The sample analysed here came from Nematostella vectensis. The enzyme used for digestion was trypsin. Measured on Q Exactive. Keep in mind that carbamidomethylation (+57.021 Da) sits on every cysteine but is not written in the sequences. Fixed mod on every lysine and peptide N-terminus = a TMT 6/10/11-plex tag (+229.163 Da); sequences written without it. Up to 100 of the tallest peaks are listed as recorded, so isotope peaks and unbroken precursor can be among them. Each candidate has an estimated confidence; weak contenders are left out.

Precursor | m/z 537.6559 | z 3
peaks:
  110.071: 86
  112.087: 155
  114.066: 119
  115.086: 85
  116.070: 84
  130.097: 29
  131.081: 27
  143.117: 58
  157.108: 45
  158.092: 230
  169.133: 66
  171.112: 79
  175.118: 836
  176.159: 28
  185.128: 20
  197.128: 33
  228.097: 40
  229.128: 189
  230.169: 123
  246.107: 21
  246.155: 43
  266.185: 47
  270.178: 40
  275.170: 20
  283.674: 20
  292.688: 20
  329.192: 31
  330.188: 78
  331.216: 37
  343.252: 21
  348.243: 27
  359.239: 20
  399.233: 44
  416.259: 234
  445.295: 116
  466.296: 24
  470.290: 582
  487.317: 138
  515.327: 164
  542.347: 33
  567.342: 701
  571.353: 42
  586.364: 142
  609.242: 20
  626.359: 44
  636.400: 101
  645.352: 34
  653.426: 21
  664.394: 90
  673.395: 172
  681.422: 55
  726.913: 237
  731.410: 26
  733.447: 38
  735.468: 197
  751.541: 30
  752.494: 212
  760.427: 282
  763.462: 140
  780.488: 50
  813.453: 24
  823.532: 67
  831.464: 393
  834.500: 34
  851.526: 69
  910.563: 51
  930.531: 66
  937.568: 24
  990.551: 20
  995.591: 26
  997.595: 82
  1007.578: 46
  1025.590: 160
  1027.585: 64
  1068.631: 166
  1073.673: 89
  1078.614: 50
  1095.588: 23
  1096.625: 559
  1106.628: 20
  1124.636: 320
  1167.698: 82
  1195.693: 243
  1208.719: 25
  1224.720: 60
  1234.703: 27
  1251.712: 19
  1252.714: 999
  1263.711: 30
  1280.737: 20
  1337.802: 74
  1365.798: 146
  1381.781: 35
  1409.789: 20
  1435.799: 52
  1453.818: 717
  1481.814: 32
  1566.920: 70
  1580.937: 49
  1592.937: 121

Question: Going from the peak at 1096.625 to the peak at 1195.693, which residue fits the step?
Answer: Measured gap 99.068 versus residue mass 99.068: a match to valine (V).

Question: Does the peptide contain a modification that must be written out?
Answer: No modification to report.

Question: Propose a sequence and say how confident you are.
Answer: TRPPVASSAVGLAR
Probability correct: 0.99

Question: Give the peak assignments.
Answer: b11 at 1252.714; y1 at 175.118; b3-NH3 at 567.342; b2-NH3 at 470.290; b9 at 1096.625; y9 at 831.464; y12 at 1124.636; y8 at 760.427; b10 at 1195.693; y4 at 416.259; y1-NH3 at 158.092; a5 at 752.494; y2-NH3 at 229.128; y7 at 673.395; a9 at 1068.631; y5 at 515.327; b8 at 1025.590; immonium R-NH3 at 112.087; b12 at 1365.798; y6 at 586.364; b5-NH3 at 763.462; b2 at 487.317; cleaved tag at 230.169; b4-NH3 at 664.394; a8 at 997.595; a10 at 1167.698; int. VA at 171.112; a12 at 1337.802; b6 at 851.526; a6 at 823.532; y10 at 930.531; int. PV-CO at 169.133; y11 at 1027.585; a11 at 1224.720; int. VA-CO at 143.117; b4 at 681.422; b9-H2O at 1078.614; b5 at 780.488; b8-H2O at 1007.578; y1-H2O at 157.108; y4-NH3 at 399.233; y2 at 246.155; int. ASS-H2O at 228.097; int. VGL at 270.178; b1 at 331.216; b6-NH3 at 834.500; int. PV at 197.128; y13-NH3 at 1263.711; b11-H2O at 1234.703; y9-H2O at 813.453; a4 at 653.426; int. ASS at 246.107; int. LA at 185.128; y3 at 359.239; y13 at 1280.737; b3++ at 292.688; y12-H2O at 1106.628

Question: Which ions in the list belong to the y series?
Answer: y1, y2, y3, y4, y5, y6, y7, y8, y9, y10, y11, y12 and y13.

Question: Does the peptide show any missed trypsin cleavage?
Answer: Zero.